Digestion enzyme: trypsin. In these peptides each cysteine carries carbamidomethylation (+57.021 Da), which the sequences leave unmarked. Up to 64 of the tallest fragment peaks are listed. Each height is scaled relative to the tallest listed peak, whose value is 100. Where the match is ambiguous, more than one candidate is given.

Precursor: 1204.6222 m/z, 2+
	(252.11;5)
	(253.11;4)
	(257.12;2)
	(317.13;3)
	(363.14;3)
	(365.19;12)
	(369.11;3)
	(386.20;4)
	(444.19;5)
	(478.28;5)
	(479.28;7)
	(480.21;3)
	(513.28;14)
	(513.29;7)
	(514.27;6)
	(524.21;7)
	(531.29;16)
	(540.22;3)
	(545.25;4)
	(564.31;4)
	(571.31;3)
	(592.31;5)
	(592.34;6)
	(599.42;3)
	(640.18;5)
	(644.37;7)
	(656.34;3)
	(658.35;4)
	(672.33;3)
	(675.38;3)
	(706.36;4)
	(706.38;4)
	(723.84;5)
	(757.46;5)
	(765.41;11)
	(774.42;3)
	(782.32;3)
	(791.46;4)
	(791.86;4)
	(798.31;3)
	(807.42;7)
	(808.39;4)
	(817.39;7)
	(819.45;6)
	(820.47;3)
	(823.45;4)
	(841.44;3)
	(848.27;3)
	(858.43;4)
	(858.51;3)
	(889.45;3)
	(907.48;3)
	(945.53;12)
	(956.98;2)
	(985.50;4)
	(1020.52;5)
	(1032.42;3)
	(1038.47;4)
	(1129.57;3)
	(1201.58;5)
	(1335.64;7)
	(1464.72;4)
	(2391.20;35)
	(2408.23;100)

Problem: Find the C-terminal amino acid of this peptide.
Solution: That is lysine (K).

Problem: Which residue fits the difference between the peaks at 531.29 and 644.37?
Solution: Here the gap is 113.08, a match for leucine or isoleucine (L/I) with its residue mass of 113.08.

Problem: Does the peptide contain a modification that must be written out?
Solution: No, none.

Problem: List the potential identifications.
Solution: HNLINNISNNSNQSTIIQQQK (99%)

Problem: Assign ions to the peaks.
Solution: 531.29: y4, 644.37: y5, 757.46: y6, 858.51: y7, 945.53: y8, 252.11: b2, 365.19: b3, 478.28: b4, 592.31: b5, 706.36: b6, 819.45: b7, 1020.52: b9, 1335.64: b12, 386.20: y3-NH3, 513.28: y4-H2O, 514.27: y4-NH3, 956.98: y17-H2O^2, 889.45: b8-NH3, 723.84: b13-NH3^2, 817.39: b15-H2O^2, 2408.23: parent, 444.19: internal NSNQ

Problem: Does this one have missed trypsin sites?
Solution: No missed cleavages.

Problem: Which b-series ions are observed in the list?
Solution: b2, b3, b4, b5, b6, b7, b9 and b12.

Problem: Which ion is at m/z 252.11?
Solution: That peak, m/z 252.11, is b2: the first 2 residues (HN), charge 1+.

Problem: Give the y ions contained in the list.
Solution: y4, y5, y6, y7 and y8.